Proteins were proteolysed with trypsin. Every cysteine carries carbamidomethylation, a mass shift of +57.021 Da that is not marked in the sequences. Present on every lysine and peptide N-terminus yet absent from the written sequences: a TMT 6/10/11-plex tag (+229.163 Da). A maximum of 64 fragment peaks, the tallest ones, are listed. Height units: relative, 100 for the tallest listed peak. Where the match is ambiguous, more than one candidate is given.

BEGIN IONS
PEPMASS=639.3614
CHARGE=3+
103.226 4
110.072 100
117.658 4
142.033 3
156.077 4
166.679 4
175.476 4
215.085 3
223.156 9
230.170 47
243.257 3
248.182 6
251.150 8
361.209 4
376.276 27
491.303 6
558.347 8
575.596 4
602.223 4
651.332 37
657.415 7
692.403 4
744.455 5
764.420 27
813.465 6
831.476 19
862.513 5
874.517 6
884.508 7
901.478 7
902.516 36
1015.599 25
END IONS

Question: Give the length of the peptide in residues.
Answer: Residue count: 13.

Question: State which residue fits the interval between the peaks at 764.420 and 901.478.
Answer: The spacing of 137.058 matches histidine (H), whose residue mass is 137.059.

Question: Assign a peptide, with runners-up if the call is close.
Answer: LQSVSSAIHLCDK
Reliability: 99%

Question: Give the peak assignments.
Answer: 110.072 is immonium H | 230.170 is whole tag | 651.332 is y3 | 902.516 is b7 | 376.276 is y1 | 764.420 is y4 | 1015.599 is b8 | 831.476 is b6 | 223.156 is int. IH-CO | 558.347 is b3 | 251.150 is int. IH | 901.478 is y5 | 657.415 is b4 | 884.508 is b7-H2O | 813.465 is b6-H2O | 491.303 is y2 | 874.517 is a7

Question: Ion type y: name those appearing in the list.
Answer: y1, y2, y3, y4 and y5.

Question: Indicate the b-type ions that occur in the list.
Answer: b3, b4, b6, b7 and b8.